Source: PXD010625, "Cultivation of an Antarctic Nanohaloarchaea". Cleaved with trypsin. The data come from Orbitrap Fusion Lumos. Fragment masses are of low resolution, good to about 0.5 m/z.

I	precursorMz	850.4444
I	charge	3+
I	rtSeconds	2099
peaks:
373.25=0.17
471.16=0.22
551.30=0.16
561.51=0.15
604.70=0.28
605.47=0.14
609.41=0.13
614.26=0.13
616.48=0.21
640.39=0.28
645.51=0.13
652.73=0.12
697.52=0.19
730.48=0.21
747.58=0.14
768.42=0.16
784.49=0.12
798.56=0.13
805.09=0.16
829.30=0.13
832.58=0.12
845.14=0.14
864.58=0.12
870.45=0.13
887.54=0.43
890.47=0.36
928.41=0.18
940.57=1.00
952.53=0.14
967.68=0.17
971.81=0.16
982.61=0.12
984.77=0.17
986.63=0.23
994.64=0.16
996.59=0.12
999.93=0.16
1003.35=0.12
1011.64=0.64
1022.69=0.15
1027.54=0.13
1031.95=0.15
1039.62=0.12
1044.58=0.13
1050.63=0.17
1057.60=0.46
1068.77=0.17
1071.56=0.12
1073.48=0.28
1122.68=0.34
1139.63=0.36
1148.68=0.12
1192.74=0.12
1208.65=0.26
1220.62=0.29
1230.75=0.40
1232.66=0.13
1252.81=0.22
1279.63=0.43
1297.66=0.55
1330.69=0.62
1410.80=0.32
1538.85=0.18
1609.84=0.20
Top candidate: YSYHPFSVSASAIQAPINPFKPK - very high
Modifications: none
Chemical formula: C121H177N29O32
Calculated mass: 2548.3114 Da
Precursor error: -0.0 ppm
Backbone bonds with an ion: 7 of 22
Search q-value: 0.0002
Neutral mass: 2548.311 Da
Marked peaks: 616.48 = y5; 730.48 = y6; 940.57 = y8; 1011.64 = y9; 1252.81 = y11; 1068.77 = y20^2; 551.30 = b4; 1297.66 = b12; 1538.85 = b14; 1609.84 = b15; 967.68 = b18^2; 994.64 = y9-17; 1122.68 = y10-17; 1208.65 = b11-18; 1279.63 = b12-18; 640.39 = b12-18^2; 471.16 = y13^3 or y8^2; 1139.63 = y10 or b10; 1410.80 = y13 or b13